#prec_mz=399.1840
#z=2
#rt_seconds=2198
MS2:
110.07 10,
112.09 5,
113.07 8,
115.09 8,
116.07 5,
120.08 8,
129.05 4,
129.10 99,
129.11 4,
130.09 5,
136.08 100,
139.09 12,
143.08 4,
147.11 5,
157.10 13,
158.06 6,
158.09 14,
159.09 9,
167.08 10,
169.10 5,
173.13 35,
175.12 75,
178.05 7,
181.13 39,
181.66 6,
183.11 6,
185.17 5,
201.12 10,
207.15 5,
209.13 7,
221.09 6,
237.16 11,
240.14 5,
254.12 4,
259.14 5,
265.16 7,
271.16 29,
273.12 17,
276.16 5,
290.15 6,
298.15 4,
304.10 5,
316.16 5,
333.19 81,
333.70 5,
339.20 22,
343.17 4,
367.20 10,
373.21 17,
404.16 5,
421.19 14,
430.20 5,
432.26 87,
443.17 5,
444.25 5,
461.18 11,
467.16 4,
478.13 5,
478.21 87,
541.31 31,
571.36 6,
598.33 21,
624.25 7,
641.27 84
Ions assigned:
  175.12 y1+
  290.15 y2+
  421.19 y3+
  478.21 y4+
  641.27 y5+
  157.10 b2+
  158.09 y1-NH3+
  273.12 y2-NH3+
  404.16 y3-NH3+
  461.18 y4-NH3+
  624.25 y5-NH3+
  139.09 b2-H2O+
  129.10 a2+
  221.09 int(YG)
  304.10 int(GMD)
  112.09 immonium R-NH3
  129.11 immonium R
  136.08 immonium Y
Candidate sequences:
* GVYGMDR | 99%
Monoisotopic mass: 796.3538 Da; Precursor error: -0.4 ppm; Share of listed intensity explained: 49%; Bond coverage: 5 of 6; From protein: Cell division ATP-binding protein FtsE (ftsE, O05779); Location: 224-230; Organism: Mycobacterium tuberculosis; Order not fixed by the main ion series: G1-V2

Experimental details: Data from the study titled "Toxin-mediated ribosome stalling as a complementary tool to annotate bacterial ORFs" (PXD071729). Sample species: Mycobacterium tuberculosis H37Rv. Digest: trypsin. Instrument | Orbitrap Eclipse.